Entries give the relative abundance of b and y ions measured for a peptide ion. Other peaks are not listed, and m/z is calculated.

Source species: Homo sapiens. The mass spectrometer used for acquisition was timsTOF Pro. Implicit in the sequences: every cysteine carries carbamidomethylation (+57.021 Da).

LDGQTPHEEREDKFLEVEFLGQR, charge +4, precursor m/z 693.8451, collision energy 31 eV
439.704 100 b8++
620.352 58 y5
749.358 38 b7
749.394 62 y6
848.462 31 y7
1012.490 58 b17++
1012.508 48 y16++

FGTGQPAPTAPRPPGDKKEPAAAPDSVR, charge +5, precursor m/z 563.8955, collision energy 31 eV
287.153 64 y5++
361.219 45 y3
363.166 44 b4
476.246 47 y4
491.225 34 b5
573.299 100 y5
588.278 28 b6
634.852 58 y12++
644.336 43 y6
715.373 56 y7
756.367 43 b8
786.410 44 y8
817.928 53 y16++
883.463 37 y9
980.024 51 y19++
1012.506 55 y10

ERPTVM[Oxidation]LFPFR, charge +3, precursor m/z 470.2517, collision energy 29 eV
322.187 45 y2
419.240 100 y3
484.251 57 b4
566.309 56 y4
583.320 41 b5
679.393 39 y5
730.355 33 b6
826.428 22 y6
843.439 35 b7

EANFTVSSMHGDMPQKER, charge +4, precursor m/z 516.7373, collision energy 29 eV
304.162 34 y2
329.188 30 y5++
394.708 46 y6++
432.257 24 y3
480.732 73 y8++
549.261 21 y9++
560.315 100 y4
563.246 48 b5
581.253 34 b11++
614.782 40 y10++
657.368 67 y5
658.298 26 y11++
701.814 84 y12++
751.348 61 y13++
788.408 27 y6
875.406 47 y15++
903.435 55 y7
960.457 20 y8
1097.516 38 y9
1228.556 27 y10

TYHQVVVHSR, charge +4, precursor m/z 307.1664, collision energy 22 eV
262.151 42 y2
299.177 69 y5++
399.210 62 y3
498.278 21 y4
597.347 100 y5
629.304 20 b5
696.415 72 y6
824.474 57 y7